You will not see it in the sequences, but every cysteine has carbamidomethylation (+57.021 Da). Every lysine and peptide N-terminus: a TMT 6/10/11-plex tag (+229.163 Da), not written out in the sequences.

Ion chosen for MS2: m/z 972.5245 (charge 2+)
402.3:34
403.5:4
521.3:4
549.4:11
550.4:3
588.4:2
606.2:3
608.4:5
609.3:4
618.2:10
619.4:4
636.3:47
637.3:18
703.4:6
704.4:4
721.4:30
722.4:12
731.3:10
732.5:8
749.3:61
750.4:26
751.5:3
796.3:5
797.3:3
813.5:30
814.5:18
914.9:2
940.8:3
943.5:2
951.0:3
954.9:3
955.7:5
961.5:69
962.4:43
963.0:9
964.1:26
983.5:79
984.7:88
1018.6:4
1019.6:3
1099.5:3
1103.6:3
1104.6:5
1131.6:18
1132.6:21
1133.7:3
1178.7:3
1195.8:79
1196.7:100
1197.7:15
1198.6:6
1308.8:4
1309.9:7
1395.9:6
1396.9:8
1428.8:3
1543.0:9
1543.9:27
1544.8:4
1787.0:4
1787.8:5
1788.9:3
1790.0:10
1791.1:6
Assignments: 983.5 (y9), 1195.8 (y11), 961.5 (b7), 749.3 (b5), 636.3 (b4), 962.4 (b7 iso1), 402.3 (b2), 813.5 (y7), 721.4 (a5), 750.4 (b5 iso1), 637.3 (b4 iso1), 814.5 (y7 iso1), 1131.6 (b9), 549.4 (b3), 731.3 (b5-H2O), 618.2 (b4-H2O), 1543.0 (y14), 1395.9 (y13), 608.4 (a4), 1308.8 (y12), 403.5 (b2 iso1), 1018.6 (b8), 521.3 (a3), 1178.7 (y11-NH3), 550.4 (b3 iso1), 1103.6 (a9), 1019.6 (b8 iso1), 943.5 (b7-H2O), 588.4 (y5)
Likeliest peptide: GDFSIPDGLPQAQLTR (almost certain, 99%)
Modifications: only the fixed ones; Formula: C83[13C]4H139N22[15N]O27; Calculated monoisotopic mass: 1943.0315 Da; Error: +1.5 ppm; Cleavages seen: 8 of 15; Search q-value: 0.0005; Source protein: Uncharacterized protein (PAPYR_5081, A0ABQ8UQP4); Species: Paratrimastix pyriformis; Peptide ends: one end was not made by the enzyme; Stretches of unproven order: G1-D2, P6-D7, P10-Q11, A12-R16

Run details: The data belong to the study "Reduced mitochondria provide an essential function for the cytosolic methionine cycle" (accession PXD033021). The sample analysed here came from Paratrimastix pyriformis. Sample conditions: material: cells; tmt channels: differential centrifugation subcellular fractions (LOPIT). Digestion enzyme: trypsin. Instrument: Orbitrap Fusion, CID. Fragment tolerance: 0.5 m/z.